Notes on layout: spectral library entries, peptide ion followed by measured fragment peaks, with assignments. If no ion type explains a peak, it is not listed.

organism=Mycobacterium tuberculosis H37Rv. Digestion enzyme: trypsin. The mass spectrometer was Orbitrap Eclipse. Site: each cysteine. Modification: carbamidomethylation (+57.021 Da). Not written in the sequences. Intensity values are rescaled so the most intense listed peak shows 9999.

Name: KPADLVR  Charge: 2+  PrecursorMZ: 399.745
141.102 [881] [int PA-CO];
157.108 [720] [y1-H2O];
158.092 [933] [y1-NH3];
169.095 [424] [int PA];
175.118 [4309] [y1];
208.143 [283] [b2-H2O];
209.127 [398] [b2-NH3];
257.161 [471] [y2-NH3];
274.186 [1142] [y2];
284.123 [1257] [int PAD];
335.697 [1538] [y6++];
387.272 [3191] [y3];
391.236 [423] [precursor-NH3++];
397.208 [853] [int PADL];
496.277 [381] [int PADLV];
502.297 [1543] [y4];
573.336 [3769] [y5];
653.363 [445] [y6-NH3];
670.389 [9999] [y6]
Match confidence: 99%

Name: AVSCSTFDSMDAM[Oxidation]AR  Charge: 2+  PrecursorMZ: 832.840
143.118 [9999] [a2];
171.113 [4975] [b2];
175.120 [5214] [y1];
400.231 [5712] [y4-CH4SO];
464.228 [4560] [y4];
579.260 [4577] [y5];
733.329 [7846] [y7-CH4SO];
797.332 [7953] [y7];
848.357 [8691] [y8-CH4SO];
912.360 [9857] [y8];
1059.422 [7641] [y9];
1096.473 [8110] [y10-CH4SO];
1183.514 [9189] [y11-CH4SO];
1247.514 [7734] [y11]
Match confidence: 98%